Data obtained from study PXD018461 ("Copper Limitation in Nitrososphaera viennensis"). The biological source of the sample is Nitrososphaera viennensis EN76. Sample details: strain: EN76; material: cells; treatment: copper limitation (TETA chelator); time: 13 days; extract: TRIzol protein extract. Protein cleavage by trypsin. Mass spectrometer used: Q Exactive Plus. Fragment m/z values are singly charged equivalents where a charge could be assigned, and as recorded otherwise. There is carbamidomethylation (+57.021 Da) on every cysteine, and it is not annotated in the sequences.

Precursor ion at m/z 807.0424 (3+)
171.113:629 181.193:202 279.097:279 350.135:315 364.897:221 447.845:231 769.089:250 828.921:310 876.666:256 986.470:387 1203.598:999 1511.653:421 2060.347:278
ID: VAYDAEDAPFHPHCLETYRK 60%
Measured neutral mass: 2418.105 Da
Fragment matches: y9 at 1203.598 | b2 at 171.113 | int. AYD at 350.135